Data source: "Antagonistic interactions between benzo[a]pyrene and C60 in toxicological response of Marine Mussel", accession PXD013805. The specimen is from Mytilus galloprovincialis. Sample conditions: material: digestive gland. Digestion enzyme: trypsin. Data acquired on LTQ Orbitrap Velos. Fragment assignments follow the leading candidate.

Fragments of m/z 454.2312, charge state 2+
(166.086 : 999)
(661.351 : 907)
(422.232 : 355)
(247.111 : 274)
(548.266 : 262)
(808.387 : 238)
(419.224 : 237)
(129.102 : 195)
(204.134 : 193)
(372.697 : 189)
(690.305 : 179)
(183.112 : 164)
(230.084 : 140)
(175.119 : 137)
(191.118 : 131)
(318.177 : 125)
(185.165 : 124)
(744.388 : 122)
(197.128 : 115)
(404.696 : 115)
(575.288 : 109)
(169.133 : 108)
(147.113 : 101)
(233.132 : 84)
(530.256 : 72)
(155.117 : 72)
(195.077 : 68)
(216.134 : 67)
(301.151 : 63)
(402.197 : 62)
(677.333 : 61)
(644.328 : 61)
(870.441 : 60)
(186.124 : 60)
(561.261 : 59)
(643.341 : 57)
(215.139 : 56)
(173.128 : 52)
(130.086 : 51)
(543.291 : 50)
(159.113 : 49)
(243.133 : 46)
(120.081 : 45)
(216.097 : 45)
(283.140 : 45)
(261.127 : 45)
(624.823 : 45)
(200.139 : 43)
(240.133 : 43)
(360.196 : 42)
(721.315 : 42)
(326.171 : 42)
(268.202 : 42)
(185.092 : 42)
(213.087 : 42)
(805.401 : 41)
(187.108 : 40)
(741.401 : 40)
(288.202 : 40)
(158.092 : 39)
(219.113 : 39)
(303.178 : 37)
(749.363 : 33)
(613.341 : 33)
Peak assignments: 129.10 y(1)-H2O, 130.09 y(1)-NH3, 147.11 y(1), 183.11 b(2)-CH4SO, 186.12 y(2)-H2O, 187.11 y(2)-NH3, 204.13 y(2), 219.11 a(2), 247.11 b(2), 301.15 y(3)-NH3, 318.18 y(3), 360.20 b(3), 372.70 y(7)-CH4SO++, 402.20 y(4)-NH3, 404.70 y(7)++, 419.22 y(4), 422.23 prec-CH4SO++, 530.26 y(5)-H2O, 548.27 y(5), 643.34 y(6)-H2O, 644.33 y(6)-NH3, 661.35 y(6), 744.39 y(7)-CH4SO, 808.39 y(7)
Interpretation: VM[Oxidation]LETNGK (confidence 0.99)
Modifications: oxidation on M2 | Monoisotopic mass: 906.4481 Da | Precursor error: -0.2 ppm | Bonds covered: 7 of 7 | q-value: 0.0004 | Source protein: Prostaglandin reductase 1 (MGAL_10B049295, A0A8B6GK88) | Position in protein: 52-59 | Species: Mytilus galloprovincialis | Observed mass: 906.448 Da